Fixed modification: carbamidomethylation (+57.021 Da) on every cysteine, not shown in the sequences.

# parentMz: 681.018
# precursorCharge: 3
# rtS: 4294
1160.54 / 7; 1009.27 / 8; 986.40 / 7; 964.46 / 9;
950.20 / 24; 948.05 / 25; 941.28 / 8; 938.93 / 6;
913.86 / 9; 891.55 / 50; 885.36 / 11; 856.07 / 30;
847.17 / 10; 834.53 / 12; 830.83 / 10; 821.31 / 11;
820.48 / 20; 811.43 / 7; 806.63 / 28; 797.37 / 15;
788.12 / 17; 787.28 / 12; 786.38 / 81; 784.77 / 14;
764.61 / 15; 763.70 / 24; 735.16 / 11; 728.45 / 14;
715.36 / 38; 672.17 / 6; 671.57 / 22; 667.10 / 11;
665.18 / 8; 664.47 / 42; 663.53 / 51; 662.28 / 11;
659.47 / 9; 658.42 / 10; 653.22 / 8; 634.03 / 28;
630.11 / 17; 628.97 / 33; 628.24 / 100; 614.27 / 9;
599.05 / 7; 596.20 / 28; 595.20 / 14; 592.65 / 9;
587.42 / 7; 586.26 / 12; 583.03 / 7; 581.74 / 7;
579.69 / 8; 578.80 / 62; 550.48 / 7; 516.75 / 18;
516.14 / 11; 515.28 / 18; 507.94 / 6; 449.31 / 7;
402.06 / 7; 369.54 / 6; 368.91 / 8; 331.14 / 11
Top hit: AAPAHPTYAEM(ox)VAEAIAALK (near certain)
Mods: oxidation on M11; Elemental formula: C91H145N23O28S; Theoretical neutral mass: 2040.0350 Da; Share of listed intensity explained: 57%; Backbone bonds with an ion: 13 of 19
Peak assignments: 331.14 -> y(3), 402.06 -> y(4), 507.94 -> y(10)-H2O²⁺, 515.28 -> y(5), 516.75 -> y(10)²⁺, 578.80 -> b(11)²⁺, 581.74 -> y(11)²⁺, 586.26 -> y(6), 628.24 -> b(12)²⁺, 663.53 -> b(13)²⁺, 715.36 -> y(7), 728.45 -> b(14)²⁺, 763.70 -> b(15)²⁺, 786.38 -> y(8), 787.28 -> y(8) iso1, 797.37 -> y(15)²⁺, 811.43 -> b(16)-H2O²⁺, 820.48 -> b(16)²⁺, 856.07 -> b(17)²⁺, 885.36 -> y(9), 891.55 -> b(18)²⁺, 938.93 -> b(19)-H2O²⁺, 948.05 -> b(19)²⁺, 950.20 -> y(18)²⁺, 1009.27 -> b(10)

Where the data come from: Peptides were produced with trypsin as the protease. Fragmentation type: CID. Low-resolution MS/MS; allow 0.5 m/z on fragment masses.